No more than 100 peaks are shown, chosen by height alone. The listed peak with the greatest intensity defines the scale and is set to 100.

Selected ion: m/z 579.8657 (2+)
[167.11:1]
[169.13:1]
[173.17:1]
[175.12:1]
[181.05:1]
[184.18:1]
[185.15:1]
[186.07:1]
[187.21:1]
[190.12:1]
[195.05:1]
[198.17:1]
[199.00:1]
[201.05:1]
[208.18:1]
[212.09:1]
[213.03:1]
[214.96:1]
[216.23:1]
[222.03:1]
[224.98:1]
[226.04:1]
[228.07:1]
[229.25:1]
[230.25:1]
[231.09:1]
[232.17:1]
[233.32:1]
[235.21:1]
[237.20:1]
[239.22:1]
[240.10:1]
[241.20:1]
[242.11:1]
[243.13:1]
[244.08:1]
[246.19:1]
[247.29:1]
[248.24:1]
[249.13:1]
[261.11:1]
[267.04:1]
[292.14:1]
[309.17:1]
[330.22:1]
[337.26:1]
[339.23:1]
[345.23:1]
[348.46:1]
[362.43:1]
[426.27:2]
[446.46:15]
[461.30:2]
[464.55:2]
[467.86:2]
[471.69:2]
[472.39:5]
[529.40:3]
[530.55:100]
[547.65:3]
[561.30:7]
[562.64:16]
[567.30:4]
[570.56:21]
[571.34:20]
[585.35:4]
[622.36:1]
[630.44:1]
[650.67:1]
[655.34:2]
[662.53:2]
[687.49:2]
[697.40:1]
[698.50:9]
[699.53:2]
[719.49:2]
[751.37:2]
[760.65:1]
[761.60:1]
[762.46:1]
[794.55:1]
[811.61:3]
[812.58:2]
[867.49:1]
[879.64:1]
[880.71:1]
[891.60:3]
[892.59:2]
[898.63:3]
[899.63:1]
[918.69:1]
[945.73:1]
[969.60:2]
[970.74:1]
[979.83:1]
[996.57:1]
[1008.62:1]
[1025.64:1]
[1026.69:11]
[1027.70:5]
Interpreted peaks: 472.39 y3; 585.35 y4; 698.50 y5; 811.61 y6; 898.63 y7; 1026.69 y9; 687.49 b7; 699.53 y5 isotope; 812.58 y6 isotope; 899.63 y7 isotope; 1027.70 y9 isotope
Best candidate: K(+4)GASLLLYQR(+6)
Posterior probability: 99%
Elemental formula: C46[13C]6H85[2H]4N15O14
Precursor error: +0.2 ppm
Bond coverage: 6 of 9
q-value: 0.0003
Protein: SLIT-ROBO Rho GTPase-activating protein 2 (SRGAP2, O75044)
Protein's organism: Homo sapiens
Measured neutral mass: 1157.717 Da
Order not fixed by the main ion series: G2-A3, Y8-R10

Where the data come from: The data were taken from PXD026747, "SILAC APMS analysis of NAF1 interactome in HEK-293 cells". The sample originates from Homo sapiens. The protein sample was treated with trypsin for digestion. MS used: LTQ Orbitrap Elite. Fragment tolerance: 0.5 m/z.